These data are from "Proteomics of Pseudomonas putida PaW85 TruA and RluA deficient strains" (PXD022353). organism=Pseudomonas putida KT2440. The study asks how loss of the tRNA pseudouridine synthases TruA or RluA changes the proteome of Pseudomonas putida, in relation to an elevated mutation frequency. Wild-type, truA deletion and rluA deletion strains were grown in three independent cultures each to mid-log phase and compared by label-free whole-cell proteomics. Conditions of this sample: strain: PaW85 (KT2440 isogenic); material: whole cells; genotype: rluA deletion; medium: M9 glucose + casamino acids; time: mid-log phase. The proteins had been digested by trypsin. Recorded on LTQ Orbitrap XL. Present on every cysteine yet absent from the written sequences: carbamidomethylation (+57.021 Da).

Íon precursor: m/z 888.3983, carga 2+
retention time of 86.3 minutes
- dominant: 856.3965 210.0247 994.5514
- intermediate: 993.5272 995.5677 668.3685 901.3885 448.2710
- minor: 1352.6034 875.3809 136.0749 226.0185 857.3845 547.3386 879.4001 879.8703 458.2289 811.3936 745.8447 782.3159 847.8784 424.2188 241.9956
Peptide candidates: {"RM(+15.99)DEVIDGEYQNYK": "uncertain"}
Interpreted peaks:
136.0749,immonium Y
424.2188,y3
811.3936,b7-CH4SO
856.3965,precursor-CH4SO++
857.3845,b7-H2O
875.3809,b7
879.4001,precursor-H2O++
879.8703,precursor-NH3++
901.3885,y7
1352.6034,b11